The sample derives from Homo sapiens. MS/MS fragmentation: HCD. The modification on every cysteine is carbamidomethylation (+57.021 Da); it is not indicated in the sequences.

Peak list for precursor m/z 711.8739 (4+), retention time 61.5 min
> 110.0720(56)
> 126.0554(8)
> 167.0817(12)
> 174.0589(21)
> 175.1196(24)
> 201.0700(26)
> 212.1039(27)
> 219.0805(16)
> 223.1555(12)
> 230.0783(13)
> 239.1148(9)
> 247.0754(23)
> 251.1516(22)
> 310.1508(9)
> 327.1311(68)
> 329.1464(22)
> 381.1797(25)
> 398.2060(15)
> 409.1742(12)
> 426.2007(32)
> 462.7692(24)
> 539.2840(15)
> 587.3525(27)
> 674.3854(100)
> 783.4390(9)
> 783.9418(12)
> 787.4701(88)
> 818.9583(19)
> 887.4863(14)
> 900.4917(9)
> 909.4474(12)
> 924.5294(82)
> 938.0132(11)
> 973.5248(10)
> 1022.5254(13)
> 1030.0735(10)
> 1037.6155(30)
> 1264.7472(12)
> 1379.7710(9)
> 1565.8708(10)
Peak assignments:
- y1 +R, 175.1196
- y5, 587.3525
- y6 +S, 674.3854
- y7 +L, 787.4701
- y8 +H, 924.5294
- y8²⁺, 462.7692
- y9 +L, 1037.6155
- y11 +NL, 1264.7472
- y12 +D, 1379.7710
- y14 +SV, 1565.8708
- y14²⁺, 783.4390
- y15²⁺ +A, 818.9583
- y16²⁺ +H, 887.4863
- y17²⁺ +T, 938.0132
- y18²⁺ +A, 973.5248
- y19²⁺ +L, 1030.0735
- b2 +MD, 247.0754
- a2, 219.0805
- int PN, 212.1039
- int LH-CO, 223.1555
- int ND, 230.0783
- int TH, 239.1148
- int LH, 251.1516
- int ATH, 310.1508
- int DPN, 327.1311
- int NDV, 329.1464
- int PNDV, 426.2007
- int PNDVI, 539.2840
- imm(H), 110.0720
- y14²⁺ iso1, 783.9418
Proposed sequence: MDPNDVILATHASVDNLLHLSGLLER via the M+1 peak - low / MDPN[Deamidated]DVILATHASVDNLLHLSGLLER - very low
Either deamidation, or the instrument picked a heavier isotope.
From protein: Beta-1,4-glucuronyltransferase 1 (B4GAT1, O43505); Location: 90-115; Taxon: Homo sapiens